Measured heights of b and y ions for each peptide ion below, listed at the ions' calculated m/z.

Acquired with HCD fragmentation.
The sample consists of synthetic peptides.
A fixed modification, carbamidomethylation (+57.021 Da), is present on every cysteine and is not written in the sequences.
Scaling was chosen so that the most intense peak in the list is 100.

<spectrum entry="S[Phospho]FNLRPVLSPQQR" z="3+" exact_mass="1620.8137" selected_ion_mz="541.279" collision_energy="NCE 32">
<Mz>175.119 264.648 303.178 308.164 315.074 429.117 431.236 462.767 528.289 540.817 597.359 615.321 654.381 698.302 727.915 728.405 827.473 894.423 924.526 1007.507</Mz>
<rel>6 34 4 10 1 1 10 4 74 24 70 42 100 2 21 33 2 3 13 1</rel>
<label>"y(1)" "y(4) 2+" "y(2)" "y(5) 2+" "b(2)" "b(3)" "y(3)" "y(8) 2+" "y(4)" "y(9) 2+" "y(10) 2+" "y(5)" "y(11) 2+" "b(5)" "y(12) 2+" "y(6)" "y(7)" "b(7)" "y(8)" "b(8)"</label>
</spectrum>

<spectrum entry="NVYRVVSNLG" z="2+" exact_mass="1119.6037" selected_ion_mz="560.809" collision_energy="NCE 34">
<Mz>189.123 214.119 316.679 377.182 523.293 533.283 632.352 731.420 744.436 818.452 907.500 932.495</Mz>
<rel>20 17 2 5 3 9 11 21 5 17 42 100</rel>
<label>"y(2)" "b(2)" "b(5) 2+" "b(3)" "b(9) 2+" "b(4)" "b(5)" "b(6)" "y(7)" "b(7)" "y(8)" "b(8)"</label>
</spectrum>

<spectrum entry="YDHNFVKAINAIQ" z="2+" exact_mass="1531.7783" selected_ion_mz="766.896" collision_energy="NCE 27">
<Mz>147.076 260.160 279.098 331.198 416.156 445.241 488.238 530.199 544.780 601.801 627.851 637.320 677.268 693.862 757.457 776.336 856.525 904.431 975.468 1003.594 1088.552 1117.636 1202.595 1273.632 1386.716</Mz>
<rel>17 13 2 2 21 2 7 15 9 16 18 100 25 63 8 55 6 9 15 5 20 6 6 17 9</rel>
<label>"y(1)" "y(2)" "b(2)" "y(3)" "b(3)" "y(4)" "b(8) 2+" "b(4)" "b(9) 2+" "b(10) 2+" "y(11) 2+" "b(11) 2+" "b(5)" "b(12) 2+" "y(7)" "b(6)" "y(8)" "b(7)" "b(8)" "y(9)" "b(9)" "y(10)" "b(10)" "b(11)" "b(12)"</label>
</spectrum>

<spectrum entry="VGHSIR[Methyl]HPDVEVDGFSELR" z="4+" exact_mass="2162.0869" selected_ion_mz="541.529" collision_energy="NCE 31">
<Mz>157.097 175.119 252.642 288.203 294.156 326.177 338.514 381.188 401.228 414.551 417.246 485.916 504.278 507.267 556.802 621.323 651.346 664.389 670.857 708.367 756.881 801.448 823.394 830.416</Mz>
<rel>1 6 3 23 5 6 3 2 2 2 16 2 74 32 24 100 18 3 26 11 36 12 19 2</rel>
<label>"b(2)" "y(1)" "y(4) 2+" "y(2)" "b(3)" "y(5) 2+" "b(9) 3+" "b(4)" "b(7) 2+" "b(11) 3+" "y(3)" "b(13) 3+" "y(4)" "b(9) 2+" "b(10) 2+" "b(11) 2+" "y(5)" "b(6)" "b(12) 2+" "y(6)" "b(14) 2+" "b(7)" "y(7)" "b(15) 2+"</label>
</spectrum>

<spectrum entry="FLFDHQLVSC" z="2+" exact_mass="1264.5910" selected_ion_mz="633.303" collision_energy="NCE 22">
<Mz>179.048 261.160 266.081 365.149 500.766 901.457 1000.525 1005.446 1087.557</Mz>
<rel>32 12 94 10 9 23 100 20 23</rel>
<label>"y(1)" "b(2)" "y(2)" "y(3)" "b(8) 2+" "b(7)" "b(8)" "y(8)" "b(9)"</label>
</spectrum>

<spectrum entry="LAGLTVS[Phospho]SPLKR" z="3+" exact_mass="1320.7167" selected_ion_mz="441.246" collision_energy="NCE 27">
<Mz>175.119 185.128 242.150 355.234 484.252 513.351 540.794 569.305 600.383 604.824 767.381 967.497</Mz>
<rel>34 100 58 8 37 29 5 99 21 52 28 9</rel>
<label>"y(1)" "b(2)" "b(3)" "b(4)" "y(8) 2+" "y(4)" "y(9) 2+" "y(10) 2+" "y(5)" "y(11) 2+" "y(6)" "y(8)"</label>
</spectrum>